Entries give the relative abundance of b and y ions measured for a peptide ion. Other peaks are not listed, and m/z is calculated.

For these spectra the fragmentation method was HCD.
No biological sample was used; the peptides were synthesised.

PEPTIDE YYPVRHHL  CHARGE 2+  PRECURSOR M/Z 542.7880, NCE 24
269.161	7	y2
327.134	18	b2
379.725	100	y6^2+
406.220	1	y3
461.256	11	y7^2+
477.241	18	b7^2+
562.321	2	y4
661.389	2	y5
679.356	2	b5
758.442	68	y6
816.415	8	b6

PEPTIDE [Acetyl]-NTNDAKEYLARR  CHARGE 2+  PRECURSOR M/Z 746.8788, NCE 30
175.119	46	y1
258.108	4	b2
402.257	4	y3
468.275	5	y7^2+
487.178	7	b4
503.793	100	y8^2+
561.307	4	y9^2+
618.328	6	y10^2+
659.823	4	b11^2+
668.852	14	y11^2+
678.405	9	y5
807.447	3	y6
815.353	8	b7
1318.639	11	b11

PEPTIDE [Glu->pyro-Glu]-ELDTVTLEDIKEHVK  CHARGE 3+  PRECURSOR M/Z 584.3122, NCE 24
147.113	3	y1
225.123	6	b2
246.181	1	y2
340.150	6	b3
377.235	2	y6^2+
434.748	1	y7^2+
441.198	18	b4
499.269	9	y8^2+
512.283	4	y4
540.266	3	b5
555.811	14	y9^2+
606.335	100	y10^2+
640.378	1	y5
641.314	2	b6
655.869	38	y11^2+
706.393	16	y12^2+
763.907	14	y13^2+
868.489	1	y7
997.531	1	y8

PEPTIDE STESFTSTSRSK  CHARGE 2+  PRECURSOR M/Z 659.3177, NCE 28
147.113	9	y1
189.087	26	b2
234.145	7	y2
318.130	12	b3
383.706	3	y7^2+
390.246	4	y3
405.162	19	b4
457.241	7	y8^2+
477.278	13	y4
500.757	38	y9^2+
552.230	4	b5
565.278	61	y10^2+
578.326	22	y5
615.802	18	y11^2+
653.278	6	b6
665.358	63	y6
766.405	100	y7
913.474	48	y8
1000.506	57	y9
1084.491	6	b10
1129.548	27	y10
1171.523	6	b11

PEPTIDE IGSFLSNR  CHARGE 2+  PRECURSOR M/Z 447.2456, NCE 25
171.113	34	b2
175.119	2	y1
245.143	1	y4^2+
258.145	15	b3
289.162	4	y2
318.677	4	y5^2+
362.193	5	y6^2+
376.194	45	y3
405.213	7	b4
489.278	60	y4
518.297	2	b5
636.346	29	y5
723.378	53	y6
780.400	100	y7

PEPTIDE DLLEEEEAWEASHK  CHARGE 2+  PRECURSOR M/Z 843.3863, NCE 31
147.113	8	y1
229.118	100	b2
284.172	24	y2
342.202	35	b3
371.204	25	y3
442.241	33	y4
471.245	15	b4
571.283	30	y5
600.288	9	b5
608.267	6	y10^2+
672.789	14	y11^2+
729.330	23	b6
757.363	46	y6
828.400	44	y7
858.373	6	b7
957.442	42	y8
1086.485	52	y9
1215.528	68	y10
1344.570	74	y11
1457.654	13	y12

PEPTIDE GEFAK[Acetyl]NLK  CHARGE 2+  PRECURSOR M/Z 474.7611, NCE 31
147.113	14	y1
187.071	45	b2
260.197	6	y2
308.195	5	y5^2+
334.140	10	b3
374.240	27	y3
381.729	34	y6^2+
405.177	2	b4
544.345	66	y4
615.382	100	y5
762.451	90	y6

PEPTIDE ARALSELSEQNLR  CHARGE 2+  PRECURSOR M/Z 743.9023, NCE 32
175.119	67	y1
530.305	67	y4
628.341	67	b6
741.425	33	b7
746.379	67	y6
859.463	67	y7
957.500	67	b9
1075.538	100	y9
1199.601	33	b11
1259.659	67	y11

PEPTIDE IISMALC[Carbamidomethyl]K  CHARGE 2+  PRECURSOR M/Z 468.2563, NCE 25
227.175	19	b2
307.143	7	y2
314.207	2	b3
420.228	3	y3
491.265	6	y4
622.305	5	y5
709.337	100	y6
822.421	11	y7

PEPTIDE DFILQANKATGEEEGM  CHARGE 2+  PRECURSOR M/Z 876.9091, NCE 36
150.058	30	y1
207.080	20	y2
263.103	100	b2
336.122	5	y3
376.187	61	b3
465.165	2	y4
489.271	11	b4
617.329	3	b5
688.366	6	b6
752.277	3	y7
802.384	4	b15^2+
823.314	1	y8
951.409	3	y9
1001.541	4	b9
1065.452	4	y10
1102.589	2	b10
1136.489	5	y11
1264.547	1	y12

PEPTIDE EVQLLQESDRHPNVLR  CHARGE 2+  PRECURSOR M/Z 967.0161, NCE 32
175.119	100	y1
229.118	9	b2
288.203	15	y2
357.177	59	b3
387.271	7	y3
470.261	52	b4
503.781	5	y8^2+
547.297	30	y9^2+
583.345	23	b5
598.367	65	y5
711.404	6	b6
732.389	10	y12^2+
735.426	83	y6
773.884	21	b13^2+
788.931	10	y13^2+
823.418	22	b14^2+
840.446	10	b7
879.960	10	b15^2+
891.527	93	y7
902.495	42	y15^2+
1042.505	15	b9
1093.586	6	y9
1198.606	23	b10
1335.665	31	b11
1645.829	6	b14
1758.913	21	b15

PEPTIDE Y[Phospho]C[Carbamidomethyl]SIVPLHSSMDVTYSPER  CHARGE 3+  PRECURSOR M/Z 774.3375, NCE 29
175.119	3	y1
401.214	11	y3
404.068	40	b2
488.246	11	y4
491.100	14	b3
604.184	6	b4
651.310	21	y5
703.252	8	b5
704.812	32	y12^2+
752.357	33	y6
761.354	5	y13^2+
809.880	100	y14^2+
851.426	15	y7
859.414	52	y15^2+
915.956	3	y16^2+
959.472	37	y17^2+
966.453	14	y8
1097.493	5	y9
1184.525	8	y10
1271.557	20	y11
1408.616	5	y12
1618.753	4	y14